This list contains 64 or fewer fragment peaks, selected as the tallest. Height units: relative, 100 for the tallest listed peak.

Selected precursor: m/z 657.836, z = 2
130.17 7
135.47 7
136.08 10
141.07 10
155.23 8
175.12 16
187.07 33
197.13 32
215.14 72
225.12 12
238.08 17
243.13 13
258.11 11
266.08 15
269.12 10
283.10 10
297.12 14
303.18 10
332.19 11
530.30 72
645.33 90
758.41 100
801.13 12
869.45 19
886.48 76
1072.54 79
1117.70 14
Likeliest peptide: ELGEQIDNLQR, probability 0.99
Molecular formula: C54H91N17O21; Matched intensity: 77%; Measured neutral mass: 1313.657 Da; Peptide ends: one end was not made by the enzyme
Fragment annotation: y1 175.12, int GE 187.07, a2 215.14, b2-H2O 225.12, b2 243.13, int EQ 258.11, y2 303.18, y4 530.30, y5 645.33, y6 758.41, y7-NH3 869.45, y7 886.48, y9 1072.54

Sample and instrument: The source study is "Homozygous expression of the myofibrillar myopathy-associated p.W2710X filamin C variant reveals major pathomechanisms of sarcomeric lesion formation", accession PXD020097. The origin of the sample is Mus musculus. Sample details: material: soleus muscle fiber sarcoplasm, laser-microdissected; extract: tryptic digest. enzyme=trypsin. Spectrometer: Q Exactive.